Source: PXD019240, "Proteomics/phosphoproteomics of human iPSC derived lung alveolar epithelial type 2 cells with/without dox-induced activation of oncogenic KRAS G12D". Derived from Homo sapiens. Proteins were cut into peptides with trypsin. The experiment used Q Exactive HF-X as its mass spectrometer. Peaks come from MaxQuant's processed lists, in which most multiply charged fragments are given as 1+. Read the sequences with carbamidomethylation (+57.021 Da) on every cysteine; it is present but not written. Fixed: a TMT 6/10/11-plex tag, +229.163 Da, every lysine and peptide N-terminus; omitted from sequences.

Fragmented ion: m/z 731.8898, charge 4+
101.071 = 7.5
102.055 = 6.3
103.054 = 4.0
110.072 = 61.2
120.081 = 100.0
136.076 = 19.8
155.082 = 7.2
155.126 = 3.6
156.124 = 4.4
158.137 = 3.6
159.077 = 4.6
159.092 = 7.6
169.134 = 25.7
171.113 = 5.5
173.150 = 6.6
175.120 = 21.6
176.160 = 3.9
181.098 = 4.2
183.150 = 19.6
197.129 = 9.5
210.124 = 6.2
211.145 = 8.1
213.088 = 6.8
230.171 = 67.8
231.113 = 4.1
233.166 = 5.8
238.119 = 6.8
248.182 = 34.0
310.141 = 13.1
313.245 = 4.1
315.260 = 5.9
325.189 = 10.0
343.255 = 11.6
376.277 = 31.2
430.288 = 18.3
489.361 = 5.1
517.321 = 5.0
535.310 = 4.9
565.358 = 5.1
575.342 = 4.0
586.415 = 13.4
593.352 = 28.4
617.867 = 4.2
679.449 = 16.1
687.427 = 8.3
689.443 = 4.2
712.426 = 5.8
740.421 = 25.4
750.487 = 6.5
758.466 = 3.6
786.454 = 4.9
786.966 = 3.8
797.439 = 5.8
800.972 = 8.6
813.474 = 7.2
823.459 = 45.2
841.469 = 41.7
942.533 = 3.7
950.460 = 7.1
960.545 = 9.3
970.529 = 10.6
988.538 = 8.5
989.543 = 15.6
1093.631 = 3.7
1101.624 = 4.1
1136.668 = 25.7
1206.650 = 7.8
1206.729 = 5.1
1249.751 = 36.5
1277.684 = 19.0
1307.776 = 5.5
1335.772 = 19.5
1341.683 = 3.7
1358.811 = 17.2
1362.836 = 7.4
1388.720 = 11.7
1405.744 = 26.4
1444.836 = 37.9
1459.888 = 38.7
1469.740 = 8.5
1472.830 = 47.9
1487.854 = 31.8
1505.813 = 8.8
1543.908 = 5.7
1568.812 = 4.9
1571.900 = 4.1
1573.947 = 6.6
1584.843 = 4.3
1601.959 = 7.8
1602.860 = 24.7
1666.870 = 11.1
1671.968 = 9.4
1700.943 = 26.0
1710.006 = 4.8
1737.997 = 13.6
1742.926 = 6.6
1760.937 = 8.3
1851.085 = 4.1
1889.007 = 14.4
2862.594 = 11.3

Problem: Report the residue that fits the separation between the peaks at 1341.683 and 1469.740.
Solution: Observed difference: 128.057. Matching residue: glutamine (Q). Residue mass: 128.059.

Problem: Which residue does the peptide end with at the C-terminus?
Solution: Arginine, symbol R.

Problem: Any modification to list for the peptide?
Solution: Yes: oxidation on M16.

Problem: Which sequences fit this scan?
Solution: ISYFTFIGTPVQATNM(+15.99)NDFKR
Certainty: 0.99

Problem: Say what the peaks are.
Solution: imm F = 120.081, cleaved tag = 230.171, b5-H2O = 823.459, b5 = 841.469, b3 = 593.352, y10-CH4SO = 1405.744, b4 = 740.421, y1 = 175.120, imm Y = 136.076, y9-CH4SO = 1277.684, b2 = 430.288, y3 = 679.449, b1 = 343.255, b6-H2O = 970.529, internal-PVQ = 325.189, a6 = 960.545, b6 = 988.538, y10 = 1469.740, y8-CH4SO = 1206.650, imm Q = 101.071, a5 = 813.474, a1 = 315.260, a4 = 712.426, a3 = 565.358, y11 = 1568.812, b7 = 1101.624, b3-H2O = 575.342, y9 = 1341.683

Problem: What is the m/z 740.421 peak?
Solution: The annotation at m/z 740.421 is b4, which stands for the first 4 residues (ISYF), charge 1+.

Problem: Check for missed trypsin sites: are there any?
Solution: Total missed: 1 (after K20).